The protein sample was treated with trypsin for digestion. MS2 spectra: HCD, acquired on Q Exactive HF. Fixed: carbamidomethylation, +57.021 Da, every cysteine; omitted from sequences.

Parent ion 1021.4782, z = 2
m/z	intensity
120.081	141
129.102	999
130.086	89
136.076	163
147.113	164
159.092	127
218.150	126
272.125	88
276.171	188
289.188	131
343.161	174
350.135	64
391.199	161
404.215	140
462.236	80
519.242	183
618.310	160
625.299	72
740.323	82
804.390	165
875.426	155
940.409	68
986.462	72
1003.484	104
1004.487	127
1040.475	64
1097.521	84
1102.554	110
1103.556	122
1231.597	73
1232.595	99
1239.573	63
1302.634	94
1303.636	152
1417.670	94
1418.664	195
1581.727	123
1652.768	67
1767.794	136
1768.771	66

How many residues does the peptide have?
Peptide length = 18 residues.

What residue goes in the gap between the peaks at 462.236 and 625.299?
gap=163.063; residue=tyrosine (Y); residue mass=163.063

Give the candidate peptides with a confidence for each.
FKDAYDAEVQAWVDDAAK (prob. 0.99)

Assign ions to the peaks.
120.081 = imm F, 129.102 = y1-H2O, 130.086 = y1-NH3, 136.076 = imm Y, 147.113 = y1, 159.092 = imm W, 218.150 = y2, 276.171 = b2, 289.188 = y3, 350.135 = int. DAY, 391.199 = b3, 404.215 = y4, 462.236 = b4, 519.242 = y5, 618.310 = y6, 625.299 = b5, 740.323 = b6, 804.390 = y7, 875.426 = y8, 940.409 = b8, 986.462 = y9-NH3, 1003.484 = y9, 1004.487 = y9 isotope, 1102.554 = y10, 1103.556 = y10 isotope, 1231.597 = y11, 1232.595 = y11 isotope, 1302.634 = y12, 1417.670 = y13